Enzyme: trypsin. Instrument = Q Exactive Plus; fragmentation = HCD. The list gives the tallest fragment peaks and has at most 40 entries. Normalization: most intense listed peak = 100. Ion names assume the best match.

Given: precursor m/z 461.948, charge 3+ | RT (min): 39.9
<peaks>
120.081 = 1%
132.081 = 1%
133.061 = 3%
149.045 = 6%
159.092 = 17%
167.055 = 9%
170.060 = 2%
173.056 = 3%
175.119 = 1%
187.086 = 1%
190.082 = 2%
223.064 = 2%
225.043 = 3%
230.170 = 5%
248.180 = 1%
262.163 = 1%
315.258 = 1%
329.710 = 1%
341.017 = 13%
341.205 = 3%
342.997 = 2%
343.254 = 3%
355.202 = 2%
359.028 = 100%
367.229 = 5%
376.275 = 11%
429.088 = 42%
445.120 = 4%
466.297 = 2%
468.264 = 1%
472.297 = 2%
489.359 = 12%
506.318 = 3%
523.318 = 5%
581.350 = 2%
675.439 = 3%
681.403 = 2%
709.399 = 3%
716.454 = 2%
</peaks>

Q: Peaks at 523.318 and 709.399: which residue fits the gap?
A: The gap comes to 186.081. The residue that fits is tryptophan (W), residue mass 186.079.

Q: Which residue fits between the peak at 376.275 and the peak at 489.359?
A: A difference of 113.084 is observed; it matches leucine or isoleucine (L/I), residue mass 113.084.

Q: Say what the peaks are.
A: 159.092 -> imm W, 230.170 -> cleaved tag, 262.163 -> b(3)++, 329.710 -> y(3)-NH3++, 355.202 -> b(4)++, 367.229 -> b(1), 376.275 -> y(1), 466.297 -> b(2), 489.359 -> y(2), 523.318 -> b(3), 675.439 -> y(3), 681.403 -> a(4), 709.399 -> b(4)

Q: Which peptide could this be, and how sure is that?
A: [TMT6plex]-HVGWWLK[TMT6plex]
Conf.: very strong

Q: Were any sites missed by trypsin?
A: Zero missed sites.

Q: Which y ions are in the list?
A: y1, y2 and y3.

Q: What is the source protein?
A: Glucosylglycerol-phosphate synthase (DQK91_06825, A0A6P1ZLR7), residues 149 to 155.